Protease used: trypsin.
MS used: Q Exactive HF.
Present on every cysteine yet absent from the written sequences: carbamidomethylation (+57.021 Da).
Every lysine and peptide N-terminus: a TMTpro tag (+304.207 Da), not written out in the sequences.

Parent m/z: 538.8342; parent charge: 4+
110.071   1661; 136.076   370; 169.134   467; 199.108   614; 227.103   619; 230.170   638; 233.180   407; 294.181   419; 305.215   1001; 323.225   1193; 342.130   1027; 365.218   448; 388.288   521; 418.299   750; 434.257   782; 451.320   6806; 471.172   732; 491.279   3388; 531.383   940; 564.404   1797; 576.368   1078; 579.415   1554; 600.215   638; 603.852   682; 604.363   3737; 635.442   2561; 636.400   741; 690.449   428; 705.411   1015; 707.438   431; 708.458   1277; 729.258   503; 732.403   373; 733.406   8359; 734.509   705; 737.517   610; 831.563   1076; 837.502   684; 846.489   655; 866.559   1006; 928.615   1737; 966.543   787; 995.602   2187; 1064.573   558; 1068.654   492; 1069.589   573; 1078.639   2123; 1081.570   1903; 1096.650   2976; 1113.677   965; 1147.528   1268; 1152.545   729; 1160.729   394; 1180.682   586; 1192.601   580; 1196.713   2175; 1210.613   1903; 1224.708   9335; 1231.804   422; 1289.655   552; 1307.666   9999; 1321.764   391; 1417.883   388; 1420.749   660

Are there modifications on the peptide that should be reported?
No modification to report.

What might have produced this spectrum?
KEETQPPVALK (confident)

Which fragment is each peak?
1224.708 is b5, 451.320 is y1, 1096.650 is b4, 635.442 is y3, 995.602 is b3, 1196.713 is a5, 1078.639 is b4-H2O, 564.404 is y2, 928.615 is y6, 831.563 is y5, 866.559 is b2, 305.215 is cleaved tag, 734.509 is y4, 603.852 is b5-H2O 2+, 737.517 is b1, 1068.654 is a4, 365.218 is int PPVA, 294.181 is int PPV, 1321.764 is b6